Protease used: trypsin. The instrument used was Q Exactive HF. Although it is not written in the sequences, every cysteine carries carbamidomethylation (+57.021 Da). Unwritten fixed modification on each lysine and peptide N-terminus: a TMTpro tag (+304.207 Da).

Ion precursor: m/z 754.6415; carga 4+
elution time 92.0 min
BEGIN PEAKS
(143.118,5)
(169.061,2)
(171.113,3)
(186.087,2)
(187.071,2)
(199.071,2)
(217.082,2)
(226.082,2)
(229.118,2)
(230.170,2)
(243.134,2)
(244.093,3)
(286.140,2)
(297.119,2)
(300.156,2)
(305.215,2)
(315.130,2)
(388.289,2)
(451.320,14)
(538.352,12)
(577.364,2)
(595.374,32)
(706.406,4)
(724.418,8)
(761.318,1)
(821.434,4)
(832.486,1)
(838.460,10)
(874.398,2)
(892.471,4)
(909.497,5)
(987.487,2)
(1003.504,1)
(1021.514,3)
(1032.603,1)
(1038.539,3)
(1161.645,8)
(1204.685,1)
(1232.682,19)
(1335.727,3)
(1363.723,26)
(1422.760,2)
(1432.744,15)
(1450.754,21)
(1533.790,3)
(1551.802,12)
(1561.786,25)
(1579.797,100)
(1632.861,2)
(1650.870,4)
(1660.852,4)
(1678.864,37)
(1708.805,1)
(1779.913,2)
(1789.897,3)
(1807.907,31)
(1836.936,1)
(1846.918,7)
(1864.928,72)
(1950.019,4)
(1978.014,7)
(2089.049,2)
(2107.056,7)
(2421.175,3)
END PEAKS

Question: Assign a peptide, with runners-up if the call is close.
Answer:
#1 LREELSEAMSEVEGLEANEGSK 0.99

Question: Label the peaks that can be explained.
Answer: 143.118 -> int GL-CO; 169.061 -> int EG-H2O; 171.113 -> int GL; 186.087 -> int AN; 187.071 -> int EG; 199.071 -> int SE-H2O; 217.082 -> int SE; 226.082 -> int NE-H2O; 229.118 -> int EV; 243.134 -> int EL; 244.093 -> int NE; 286.140 -> int VEG; 297.119 -> int EAN-H2O; 300.156 -> int EGL; 305.215 -> cleaved tag; 315.130 -> int EAN; 451.320 -> y1; 538.352 -> y2; 577.364 -> y3-H2O; 595.374 -> y3; 706.406 -> y4-H2O; 724.418 -> y4; 821.434 -> y5-NH3; 832.486 -> b4; 838.460 -> y5; 892.471 -> y6-NH3; 909.497 -> y6; 1021.514 -> y7-NH3; 1032.603 -> b6; 1038.539 -> y7; 1161.645 -> b7; 1204.685 -> a8; 1232.682 -> b8; 1335.727 -> a9; 1363.723 -> b9; 1422.760 -> a10; 1432.744 -> b10-H2O; 1450.754 -> b10; 1551.802 -> a11; 1561.786 -> b11-H2O; 1579.797 -> b11; 1650.870 -> a12; 1660.852 -> b12-H2O; 1678.864 -> b12; 1779.913 -> a13; 1789.897 -> b13-H2O; 1807.907 -> b13; 1836.936 -> a14; 1846.918 -> b14-H2O; 1864.928 -> b14; 1950.019 -> a15; 1978.014 -> b15; 2089.049 -> b16-H2O; 2107.056 -> b16; 2421.175 -> b19